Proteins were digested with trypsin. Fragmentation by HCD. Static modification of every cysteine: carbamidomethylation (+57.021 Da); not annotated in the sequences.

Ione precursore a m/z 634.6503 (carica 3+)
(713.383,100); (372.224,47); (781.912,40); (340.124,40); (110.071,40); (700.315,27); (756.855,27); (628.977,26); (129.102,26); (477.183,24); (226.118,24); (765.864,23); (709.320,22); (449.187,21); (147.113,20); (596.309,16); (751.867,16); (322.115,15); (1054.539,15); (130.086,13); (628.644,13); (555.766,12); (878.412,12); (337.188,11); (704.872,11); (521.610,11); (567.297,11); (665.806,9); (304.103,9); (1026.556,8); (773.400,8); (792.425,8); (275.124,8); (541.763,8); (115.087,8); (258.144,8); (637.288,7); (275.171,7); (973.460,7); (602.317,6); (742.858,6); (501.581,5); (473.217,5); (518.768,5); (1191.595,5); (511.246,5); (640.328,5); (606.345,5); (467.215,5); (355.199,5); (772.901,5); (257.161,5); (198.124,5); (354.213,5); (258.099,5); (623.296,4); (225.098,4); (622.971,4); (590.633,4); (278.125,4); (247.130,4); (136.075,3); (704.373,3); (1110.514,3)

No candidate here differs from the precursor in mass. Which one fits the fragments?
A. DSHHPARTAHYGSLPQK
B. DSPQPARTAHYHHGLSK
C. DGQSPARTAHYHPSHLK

Which one? A, DSHHPARTAHYGSLPQK. The counts of b and y ions that match are 16 for A, 2 for B and 3 for C.

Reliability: 99%
Peaks accounted for: 110.071 -> Imm-H | 129.102 -> y1-H2O | 130.086 -> y1-NH3 | 136.075 -> Imm-Y | 147.113 -> y1 | 198.124 -> PQ-CO internal | 225.098 -> SH internal | 226.118 -> PQ internal | 247.130 -> HH-CO internal | 257.161 -> y2-H2O | 258.144 -> y2-NH3 | 275.124 -> HH internal | 275.171 -> y2 | 322.115 -> b3-H2O | 340.124 -> b3 | 354.213 -> y3-H2O | 355.199 -> y3-NH3 | 372.224 -> y3 | 449.187 -> a4 | 473.217 -> TAHY internal | 477.183 -> b4 | 521.610 -> y14^3 | 555.766 -> b10^2 | 567.297 -> y15^3 | 596.309 -> y16^3 | 628.644 -> parent-H2O^3 | 628.977 -> parent-NH3^3 | 637.288 -> b11^2 | 665.806 -> b12^2 | 700.315 -> b13-H2O^2 | 704.373 -> y13-H2O^2 | 704.872 -> y13-NH3^2 | 709.320 -> b13^2 | 713.383 -> y13^2 | 756.855 -> b14-H2O^2 | 765.864 -> b14^2 | 772.901 -> y14-H2O^2 | 773.400 -> y14-NH3^2 | 781.912 -> y14^2 | 792.425 -> y7 | 878.412 -> b16^2 | 973.460 -> b9 | 1110.514 -> b10